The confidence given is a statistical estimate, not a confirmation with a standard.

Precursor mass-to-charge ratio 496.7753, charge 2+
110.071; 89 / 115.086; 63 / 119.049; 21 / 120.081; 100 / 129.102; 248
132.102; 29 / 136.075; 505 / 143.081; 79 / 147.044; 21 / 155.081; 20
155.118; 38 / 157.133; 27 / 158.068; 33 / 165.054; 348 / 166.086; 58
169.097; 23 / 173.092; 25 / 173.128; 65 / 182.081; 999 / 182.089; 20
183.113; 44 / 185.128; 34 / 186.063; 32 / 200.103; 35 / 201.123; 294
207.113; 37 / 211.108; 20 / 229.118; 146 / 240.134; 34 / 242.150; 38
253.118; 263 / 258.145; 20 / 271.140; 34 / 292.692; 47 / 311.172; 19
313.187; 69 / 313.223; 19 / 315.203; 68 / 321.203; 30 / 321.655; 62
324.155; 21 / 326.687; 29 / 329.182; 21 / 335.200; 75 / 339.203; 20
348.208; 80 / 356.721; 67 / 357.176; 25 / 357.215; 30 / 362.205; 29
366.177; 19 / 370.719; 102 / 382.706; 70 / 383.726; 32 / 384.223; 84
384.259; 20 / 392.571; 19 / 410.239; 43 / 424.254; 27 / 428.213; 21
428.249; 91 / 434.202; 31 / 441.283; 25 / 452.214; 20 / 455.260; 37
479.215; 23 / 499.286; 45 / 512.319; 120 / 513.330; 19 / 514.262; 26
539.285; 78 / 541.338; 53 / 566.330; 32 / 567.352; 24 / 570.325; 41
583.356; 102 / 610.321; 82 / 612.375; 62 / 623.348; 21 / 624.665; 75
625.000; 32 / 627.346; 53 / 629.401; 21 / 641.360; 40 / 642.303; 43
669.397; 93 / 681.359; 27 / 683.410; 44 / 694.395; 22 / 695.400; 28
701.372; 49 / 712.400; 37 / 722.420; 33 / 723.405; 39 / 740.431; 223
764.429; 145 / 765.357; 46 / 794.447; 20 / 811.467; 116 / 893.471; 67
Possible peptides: {"VEKALQAAY": "confident"}
PTMs: none
Chemical formula: C45H73N11O14
Bond coverage: 8 of 8
Measured neutral mass: 991.536 Da
Labelled peaks: int. AA-CO 115.086, immonium Y 136.075, int. AA 143.081, int. AL-CO 157.133, y1 182.081, int. AL 185.128, int. QA 200.103, a2 201.123, b2-H2O 211.108, b2 229.118, int. EK-H2O 240.134, int. LQ 242.150, y2 253.118, int. EK 258.145, int. QAA 271.140, int. EKA-H2O 311.172, int. ALQ 313.187, int. KAL 313.223, y3 324.155, b6-NH3 2+ 326.687, int. EKA 329.182, b6 2+ 335.200, b3-H2O 339.203, b3 357.215, b7-NH3 2+ 362.205, b7 2+ 370.719, int. ALQA 384.223, b4-H2O 410.239, b4 428.249, y4-H2O 434.202, int. KALQ 441.283, y4 452.214, b5 541.338, b6 669.397, b7-H2O 722.420, b7-NH3 723.405, b7 740.431, y7 764.429, b8-NH3 794.447, b8 811.467, y8 893.471

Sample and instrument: The analysed material came from Homo sapiens. Experimental condition: strain: LP-1; material: cell line MHC class I immunopeptides; extract: 35% acetonitrile C18 elution. Take into account that no protease digestion was applied to these peptides. Instrument: Q Exactive; fragmentation: HCD.